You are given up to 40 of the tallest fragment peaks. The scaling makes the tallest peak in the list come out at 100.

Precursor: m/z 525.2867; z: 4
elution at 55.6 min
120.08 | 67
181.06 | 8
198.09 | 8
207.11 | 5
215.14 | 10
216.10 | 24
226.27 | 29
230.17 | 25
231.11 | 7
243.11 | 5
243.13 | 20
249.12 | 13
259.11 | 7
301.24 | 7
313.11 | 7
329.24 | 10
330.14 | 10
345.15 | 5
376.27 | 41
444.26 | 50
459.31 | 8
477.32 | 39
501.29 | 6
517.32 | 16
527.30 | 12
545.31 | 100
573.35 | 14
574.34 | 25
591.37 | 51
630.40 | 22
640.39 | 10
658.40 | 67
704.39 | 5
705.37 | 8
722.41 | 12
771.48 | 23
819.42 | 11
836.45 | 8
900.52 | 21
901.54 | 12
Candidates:
* (tmt)-VDTILEFSQNMNTK(tmt), 0.99
PTMs: a TMT 6/10/11-plex tag on the N-terminus and a TMT 6/10/11-plex tag on K14; Formula: C86[13C]8H154N20[15N]2O29S; Calculated mass: 2097.1182 Da; Explained intensity: 87%; Bond coverage: 11 of 13; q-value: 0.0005; From protein: Exportin-1 (XPO1, O14980); Observed mass: 2097.118 Da; Residues whose order the peaks leave open: F7-Q9
Peak assignments: imm. F 120.08 | int SQ-H2O 198.09 | int TI 215.14 | int SQ 216.10 | cleaved tag 230.17 | int QN 243.11 | int LE 243.13 | a1 301.24 | b1 329.24 | int SQN 330.14 | y1 376.27 | b2 444.26 | y2-H2O 459.31 | y2 477.32 | a3 517.32 | b3-H2O 527.30 | b3 545.31 | y3-H2O 573.35 | y3-NH3 574.34 | y3 591.37 | a4 630.40 | b4-H2O 640.39 | b4 658.40 | y4-NH3 705.37 | y4 722.41 | b5 771.48 | y5-NH3 819.42 | y5 836.45 | b6 900.52

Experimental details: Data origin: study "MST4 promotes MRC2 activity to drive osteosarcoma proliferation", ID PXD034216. Species: Homo sapiens. Sample details: strain: SaOS-2; material: osteosarcoma cells; tmt mix: MST4 overexpression and empty vector control, three replicates each. Digested with trypsin. The peptide ions were fragmented by HCD; the mass spectrometer was Orbitrap Fusion.